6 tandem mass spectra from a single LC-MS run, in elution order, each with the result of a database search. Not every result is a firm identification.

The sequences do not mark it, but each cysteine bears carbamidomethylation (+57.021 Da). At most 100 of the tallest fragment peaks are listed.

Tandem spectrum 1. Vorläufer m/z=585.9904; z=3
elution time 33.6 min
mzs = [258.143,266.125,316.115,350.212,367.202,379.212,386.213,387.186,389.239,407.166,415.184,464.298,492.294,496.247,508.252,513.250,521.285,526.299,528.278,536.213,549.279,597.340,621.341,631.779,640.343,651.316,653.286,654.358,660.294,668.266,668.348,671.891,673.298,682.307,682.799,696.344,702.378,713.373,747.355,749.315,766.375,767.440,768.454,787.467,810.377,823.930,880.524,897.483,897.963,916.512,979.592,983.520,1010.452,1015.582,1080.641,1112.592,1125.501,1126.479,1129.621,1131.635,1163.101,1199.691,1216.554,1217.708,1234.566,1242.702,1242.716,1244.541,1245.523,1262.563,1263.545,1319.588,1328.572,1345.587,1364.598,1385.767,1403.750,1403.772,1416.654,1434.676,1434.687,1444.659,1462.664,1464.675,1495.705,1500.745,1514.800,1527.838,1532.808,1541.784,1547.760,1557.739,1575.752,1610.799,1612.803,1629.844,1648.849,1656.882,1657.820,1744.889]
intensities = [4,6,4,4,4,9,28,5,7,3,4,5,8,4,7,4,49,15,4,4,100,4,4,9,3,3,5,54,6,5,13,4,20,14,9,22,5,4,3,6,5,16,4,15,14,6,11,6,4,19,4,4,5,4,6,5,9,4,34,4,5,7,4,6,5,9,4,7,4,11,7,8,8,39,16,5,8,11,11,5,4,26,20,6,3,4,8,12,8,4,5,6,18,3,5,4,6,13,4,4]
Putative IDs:
1) VEGQ(deam)VINVEGNDKILK	very likely, 85%
2) something else	long shot, 15%
Peak labels: 1129.621: y10+; 916.512: y8+; 787.467: y7+; 1656.882: y15+; 1527.838: y14+; 1242.702: y11+; 1112.592: y10-NH3+; 387.186: a4+; 415.184: b4+; 1015.582: y9+; 258.143: a3+

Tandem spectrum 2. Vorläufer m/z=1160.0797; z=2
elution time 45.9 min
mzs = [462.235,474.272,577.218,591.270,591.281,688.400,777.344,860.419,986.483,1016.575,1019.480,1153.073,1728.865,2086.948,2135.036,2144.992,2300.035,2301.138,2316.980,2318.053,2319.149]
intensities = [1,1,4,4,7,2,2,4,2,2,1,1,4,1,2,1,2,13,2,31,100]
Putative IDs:
1) IAYNEPATN(deam)GDGVNLTTIQ(deam)GIR	likely, 75%
2) something else	long shot, 25%
Peak labels: 2319.149: p+; 591.281: b5+; 1728.865: y17+; 860.419: b8+; 986.483: y19++; 688.400: y6+; 2135.036: y20+; 1016.575: y9+; 462.235: b4+; 474.272: y4+

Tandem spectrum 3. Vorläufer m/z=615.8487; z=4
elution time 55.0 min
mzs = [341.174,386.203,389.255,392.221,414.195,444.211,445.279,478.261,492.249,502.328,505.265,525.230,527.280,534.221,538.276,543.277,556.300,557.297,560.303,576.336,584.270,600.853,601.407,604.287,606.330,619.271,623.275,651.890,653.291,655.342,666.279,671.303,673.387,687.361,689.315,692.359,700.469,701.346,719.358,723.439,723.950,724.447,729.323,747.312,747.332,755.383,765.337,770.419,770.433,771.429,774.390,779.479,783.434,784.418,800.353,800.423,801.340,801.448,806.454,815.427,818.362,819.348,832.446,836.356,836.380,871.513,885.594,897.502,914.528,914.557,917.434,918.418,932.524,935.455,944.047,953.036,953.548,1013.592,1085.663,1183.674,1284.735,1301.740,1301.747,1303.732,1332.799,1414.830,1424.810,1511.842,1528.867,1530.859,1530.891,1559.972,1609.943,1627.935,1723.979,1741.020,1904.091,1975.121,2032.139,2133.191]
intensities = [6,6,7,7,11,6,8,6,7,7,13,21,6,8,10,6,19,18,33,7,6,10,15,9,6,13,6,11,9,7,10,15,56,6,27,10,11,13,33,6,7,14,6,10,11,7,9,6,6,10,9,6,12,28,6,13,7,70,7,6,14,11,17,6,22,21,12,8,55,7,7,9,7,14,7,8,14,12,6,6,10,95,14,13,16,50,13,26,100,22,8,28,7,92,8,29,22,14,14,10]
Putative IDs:
1) NLVTGAYLVN(deam)ITDEAGKVVLNKK	toss-up, 60%
2) N(deam)LVTGAYLVNITDEAGKVVLNKK	long shot, 10%
3) NLVTGAYLVNITDEAGKVVLNKK via the M+1 peak	long shot, 5%
4) something else	long shot, 25%
Peak labels, assuming the first: 1301.740: y12+; 1414.830: y13+; 719.358: b7+; 1511.842: y14-H2O+; 871.513: y16++; 556.300: b6+; 832.446: b8+; 601.407: y5+; 885.594: y8+; 700.469: y6+; 1284.735: y12-NH3+; 600.853: y11++; 953.036: y17++; 1723.979: y16-H2O+; 806.454: y15-NH3++; 502.328: y4+; 389.255: y3+; 944.047: y17-H2O++; 1183.674: y11-NH3+; 815.427: b8-NH3+; 386.203: internal-EAGK; 1085.663: y10+

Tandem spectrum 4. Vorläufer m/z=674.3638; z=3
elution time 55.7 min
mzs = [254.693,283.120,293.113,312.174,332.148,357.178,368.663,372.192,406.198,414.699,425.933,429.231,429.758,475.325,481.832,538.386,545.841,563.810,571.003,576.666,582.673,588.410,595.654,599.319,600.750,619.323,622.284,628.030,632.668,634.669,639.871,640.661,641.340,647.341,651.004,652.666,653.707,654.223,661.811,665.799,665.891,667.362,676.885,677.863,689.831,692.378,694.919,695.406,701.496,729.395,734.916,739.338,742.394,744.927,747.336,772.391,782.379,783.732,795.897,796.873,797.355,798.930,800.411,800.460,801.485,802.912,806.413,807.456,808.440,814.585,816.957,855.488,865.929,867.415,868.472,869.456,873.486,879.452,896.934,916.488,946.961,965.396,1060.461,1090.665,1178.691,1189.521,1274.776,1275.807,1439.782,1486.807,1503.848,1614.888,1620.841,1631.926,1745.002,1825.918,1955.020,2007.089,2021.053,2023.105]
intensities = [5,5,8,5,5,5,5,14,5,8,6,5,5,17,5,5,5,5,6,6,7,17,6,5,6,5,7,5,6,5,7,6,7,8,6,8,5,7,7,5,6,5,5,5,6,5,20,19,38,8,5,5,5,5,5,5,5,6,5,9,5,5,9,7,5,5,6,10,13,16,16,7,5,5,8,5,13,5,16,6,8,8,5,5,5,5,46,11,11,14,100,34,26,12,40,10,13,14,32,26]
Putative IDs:
1) EFLQNN(deam)PSEFILLSIKK	likely, 65%
2) EFLQN(deam)NPSEFILLSIKK	long shot, 20%
3) something else	long shot, 15%
The doubt is over which residue is modified.
Peak labels, assuming the first: 1503.848: y13+; 1274.776: y11+; 1745.002: y15+; 701.496: y6+; 1614.888: y14-NH3+; 695.406: y12++; 475.325: y4+; 588.410: y5+; 814.585: y7+; 1486.807: y13-NH3+; 372.192: b3-H2O+; 1631.926: y14+; 807.456: y14-H2O++; 1060.461: b9+; 1189.521: b10-H2O+; 747.336: b6+

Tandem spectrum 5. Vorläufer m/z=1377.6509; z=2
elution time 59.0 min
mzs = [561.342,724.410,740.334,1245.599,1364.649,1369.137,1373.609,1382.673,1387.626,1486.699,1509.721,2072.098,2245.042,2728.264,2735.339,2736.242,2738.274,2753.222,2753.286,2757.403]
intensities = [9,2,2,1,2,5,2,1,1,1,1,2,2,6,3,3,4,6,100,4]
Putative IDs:
1) LSYFNN(deam)GSGVEVLEENNYYPFGLK	toss-up, 40%
2) LSYFN(deam)NGSGVEVLEENNYYPFGLK	long shot, 5%
3) LSYFNNGSGVEVLEENN(deam)YYPFGLK	long shot, 5%
4) LSYFNNGSGVEVLEEN(deam)NYYPFGLK	long shot, 5%
5) something else	toss-up, 45%
The doubt is over which residue is modified.
Peak labels, assuming the first: 561.342: y5+; 1369.137: p-NH3++; 724.410: y6+; 1364.649: b13-NH3+; 740.334: b6+; 1486.699: y12+

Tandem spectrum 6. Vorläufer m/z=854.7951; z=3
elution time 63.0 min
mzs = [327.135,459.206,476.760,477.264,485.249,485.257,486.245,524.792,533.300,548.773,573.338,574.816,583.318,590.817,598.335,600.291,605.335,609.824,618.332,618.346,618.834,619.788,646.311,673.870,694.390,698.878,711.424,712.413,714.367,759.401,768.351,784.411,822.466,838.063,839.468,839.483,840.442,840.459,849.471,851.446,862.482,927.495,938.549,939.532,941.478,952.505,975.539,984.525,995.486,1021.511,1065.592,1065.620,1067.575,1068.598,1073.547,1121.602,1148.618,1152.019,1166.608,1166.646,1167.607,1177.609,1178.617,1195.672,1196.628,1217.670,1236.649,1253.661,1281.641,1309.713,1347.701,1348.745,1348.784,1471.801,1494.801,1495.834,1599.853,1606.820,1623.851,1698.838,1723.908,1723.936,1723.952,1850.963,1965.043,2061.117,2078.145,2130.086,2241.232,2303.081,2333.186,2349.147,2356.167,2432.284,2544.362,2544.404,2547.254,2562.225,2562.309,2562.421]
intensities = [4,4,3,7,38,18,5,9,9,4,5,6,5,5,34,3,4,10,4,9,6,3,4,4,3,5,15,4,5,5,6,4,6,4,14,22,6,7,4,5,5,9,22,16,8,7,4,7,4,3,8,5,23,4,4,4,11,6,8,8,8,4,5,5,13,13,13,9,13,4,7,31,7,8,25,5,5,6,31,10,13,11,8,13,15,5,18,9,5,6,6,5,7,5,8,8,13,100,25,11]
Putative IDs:
1) KALNAPIDELTSLQ(deam)EVQILYFR	very likely, 90%
2) KALNAPIDELTSLQEVQ(deam)ILYFR	long shot, 10%
The doubt is over which residue is modified.
Peak labels, assuming the first: 485.249: y3+; 598.335: y4+; 1348.745: b13-H2O+; 1067.575: y8+; 839.483: y6+; 938.549: y7+; 2078.145: b19+; 711.424: y5+; 1965.043: b18+; 1723.908: b16+; 1196.628: y9+; 1236.649: b12-NH3+; 1217.670: y21++; 1148.618: b11-H2O+; 524.792: b10-NH3++; 1253.661: b12+; 533.300: b10++; 1166.646: b11+; 1065.592: b10+; 952.505: b9+; 984.525: y16++; 574.816: b11-H2O++; 822.466: y6-NH3+; 618.834: b12-NH3++; 1606.820: b15-H2O+; 698.878: y11++; 2241.232: b20+; 1178.617: y9-H2O+; 2061.117: b19-NH3+; 1309.713: y10+; 459.206: internal-DELT; 618.332: b12-H2O++; 694.390: y5-NH3+; 476.760: b9++

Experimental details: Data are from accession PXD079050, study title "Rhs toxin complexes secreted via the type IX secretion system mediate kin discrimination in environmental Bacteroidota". Species of origin: Chryseobacterium nematophagum. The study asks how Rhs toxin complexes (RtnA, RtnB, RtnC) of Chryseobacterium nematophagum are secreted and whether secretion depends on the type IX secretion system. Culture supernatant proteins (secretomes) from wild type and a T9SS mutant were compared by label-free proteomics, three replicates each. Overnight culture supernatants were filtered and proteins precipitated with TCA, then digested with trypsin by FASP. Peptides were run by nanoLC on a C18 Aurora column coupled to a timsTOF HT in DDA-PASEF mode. Sample details: material: culture supernatant (secreted proteins); genotype: wild type; time: overnight culture; extract: TCA precipitation. For digestion, trypsin was used. Analysis was carried out on timsTOF HT.